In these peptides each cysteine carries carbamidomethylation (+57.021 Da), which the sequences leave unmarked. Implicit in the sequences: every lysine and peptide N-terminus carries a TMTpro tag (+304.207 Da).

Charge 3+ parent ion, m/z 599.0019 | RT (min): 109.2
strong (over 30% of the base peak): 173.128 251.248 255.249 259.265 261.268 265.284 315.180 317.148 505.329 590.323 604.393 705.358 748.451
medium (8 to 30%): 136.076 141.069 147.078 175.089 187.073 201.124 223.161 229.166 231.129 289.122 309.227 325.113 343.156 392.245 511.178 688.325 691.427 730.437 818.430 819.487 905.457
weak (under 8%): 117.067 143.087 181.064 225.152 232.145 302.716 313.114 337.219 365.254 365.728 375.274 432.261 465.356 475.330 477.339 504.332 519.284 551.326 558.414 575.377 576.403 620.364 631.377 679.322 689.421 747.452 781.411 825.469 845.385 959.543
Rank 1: SLVSGAASLDASSLGR
Chance of being right: 99%
Lower-ranked matches: none found
Mods: only the fixed ones
Explained intensity: 31%
Bonds covered: 13 of 15
Observed mass: 1793.984 Da
Peptide ends: one end was not made by the enzyme
Order not shown by the fragments: S13-L14, G15-R16
Assignments: 232.145 -> y2; 392.245 -> b1; 432.261 -> y4; 477.339 -> a2; 505.329 -> b2; 519.284 -> y5; 576.403 -> a3; 590.323 -> y6; 604.393 -> b3; 688.325 -> y7-NH3; 691.427 -> b4; 705.358 -> y7; 730.437 -> b5-H2O; 748.451 -> b5; 818.430 -> y8; 819.487 -> b6; 905.457 -> y9; 959.543 -> b8-H2O

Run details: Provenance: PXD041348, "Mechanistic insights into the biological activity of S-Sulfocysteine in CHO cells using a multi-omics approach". Biological source: Cricetulus griseus. Sample details: run type: fraction series; strain: CHO-K1 GS; material: cells; extract: tryptic peptides, high pH reversed-phase fraction; fraction: fraction 3. Peptides were produced with trypsin as the protease. The data come from timsTOF Pro.